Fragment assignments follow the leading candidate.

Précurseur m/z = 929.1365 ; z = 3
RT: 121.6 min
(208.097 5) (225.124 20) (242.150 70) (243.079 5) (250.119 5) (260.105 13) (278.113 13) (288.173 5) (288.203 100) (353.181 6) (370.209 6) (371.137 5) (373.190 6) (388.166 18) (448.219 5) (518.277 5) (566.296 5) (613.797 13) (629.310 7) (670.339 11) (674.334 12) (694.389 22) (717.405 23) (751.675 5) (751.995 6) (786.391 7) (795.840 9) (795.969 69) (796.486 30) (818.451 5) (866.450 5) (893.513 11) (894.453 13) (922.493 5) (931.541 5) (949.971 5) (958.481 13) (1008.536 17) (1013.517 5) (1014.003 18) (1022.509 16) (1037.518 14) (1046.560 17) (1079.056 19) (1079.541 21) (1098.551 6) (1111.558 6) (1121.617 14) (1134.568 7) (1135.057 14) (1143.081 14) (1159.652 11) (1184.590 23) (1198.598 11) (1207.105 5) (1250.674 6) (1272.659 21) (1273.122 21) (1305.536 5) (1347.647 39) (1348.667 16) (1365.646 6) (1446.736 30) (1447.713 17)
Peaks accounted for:
m/z 288.20: y2+
m/z 566.30: y4+
m/z 694.39: y5+
m/z 922.49: y7+
m/z 1037.52: y8+
m/z 1184.59: y9+
m/z 1347.65: y10+
m/z 674.33: y10++
m/z 1446.74: y11+
m/z 894.45: y14++
m/z 958.48: y15++
m/z 1022.51: y16++
m/z 1079.06: y17++
m/z 1143.08: y18++
m/z 1207.11: y19++
m/z 242.15: b2+
m/z 373.19: b3+
m/z 629.31: b5+
m/z 949.97: y15-NH3++
m/z 1013.52: y16-H2O++
m/z 1014.00: y16-NH3++
m/z 1134.57: y18-NH3++
m/z 1198.60: y19-NH3++
m/z 225.12: b2-NH3+
m/z 260.11: int QM
m/z 370.21: int QQL
m/z 388.17: int QMQ
Assignment: LQMQQLQQNNIVYFDLDKYDIR
P(correct): 0.99
Theoretical neutral mass: 2784.3905 Da
Error: -1.0 ppm
Matched intensity: 53%
Cleavages seen: 15 of 21
Organism: Escherichia coli
Neutral mass: 2784.388 Da

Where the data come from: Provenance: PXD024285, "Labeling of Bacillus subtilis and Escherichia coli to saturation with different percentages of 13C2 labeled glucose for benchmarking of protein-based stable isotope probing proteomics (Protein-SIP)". Species in the dataset: Escherichia coli and Bacillus subtilis subsp. subtilis 6051-HGW. The sample: strain: K12; material: cells; medium: M9 minimal medium with glucose; treatment: glucose-2-13C labeling; dose: 0% 13C2 glucose (natural abundance). Digested with trypsin. The fragmentation method was HCD, and the measurements were made on Q Exactive Plus.